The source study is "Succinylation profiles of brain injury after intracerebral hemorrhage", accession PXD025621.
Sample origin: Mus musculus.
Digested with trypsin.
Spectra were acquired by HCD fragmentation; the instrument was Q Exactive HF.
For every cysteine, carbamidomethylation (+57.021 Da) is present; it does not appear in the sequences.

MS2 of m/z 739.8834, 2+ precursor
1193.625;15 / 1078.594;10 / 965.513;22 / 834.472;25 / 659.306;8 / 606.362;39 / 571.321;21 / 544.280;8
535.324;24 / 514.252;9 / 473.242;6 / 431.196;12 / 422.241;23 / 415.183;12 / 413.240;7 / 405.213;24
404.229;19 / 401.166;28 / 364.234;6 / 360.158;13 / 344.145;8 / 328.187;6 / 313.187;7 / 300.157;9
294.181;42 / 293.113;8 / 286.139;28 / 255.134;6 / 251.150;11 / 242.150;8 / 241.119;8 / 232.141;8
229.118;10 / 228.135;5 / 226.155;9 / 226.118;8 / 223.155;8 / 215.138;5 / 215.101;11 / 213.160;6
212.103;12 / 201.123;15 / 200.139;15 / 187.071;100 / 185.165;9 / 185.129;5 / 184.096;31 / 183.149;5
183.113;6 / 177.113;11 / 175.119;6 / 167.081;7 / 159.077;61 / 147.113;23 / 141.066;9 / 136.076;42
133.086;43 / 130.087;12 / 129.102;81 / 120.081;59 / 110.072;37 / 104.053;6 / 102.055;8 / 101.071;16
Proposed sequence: DAVDLMK(+100.02)ALQFK
P(correct): 0.99
Alternatives: none
Formula: C66H107N15O21S
Error: +2.4 ppm
Intensity explained: 67%
Backbone bonds with an ion: 10 of 11
Protein's organism: Mus musculus
Precursor neutral mass: 1477.752 Da
Residues whose order the peaks leave open: D1-A2
Ion assignments: 147.113 [y1]; 294.181 [y2]; 422.241 [y3]; 535.324 [y4]; 606.362 [y5]; 834.472 [y6]; 965.513 [y7]; 1078.594 [y8]; 1193.625 [y9]; 187.071 [b2]; 286.139 [b3]; 401.166 [b4]; 514.252 [b5]; 129.102 [y1-H2O]; 130.087 [y1-NH3]; 404.229 [y3-H2O]; 405.213 [y3-NH3]; 159.077 [a2]; 185.129 [int AL]; 201.123 [int DL-CO]; 215.101 [int VD]; 229.118 [int DL]; 242.150 [int LQ]; 300.157 [int K(+100.02)A]; 313.187 [int ALQ]; 328.187 [int VDL]; 360.158 [int MK(+100.02)]; 413.240 [int K(+100.02)AL]; 431.196 [int MK(+100.02)A]; 473.242 [int LMK(+100.02)]; 544.280 [int LMK(+100.02)A]; 101.071 [immonium Q]; 104.053 [immonium M]; 120.081 [immonium F]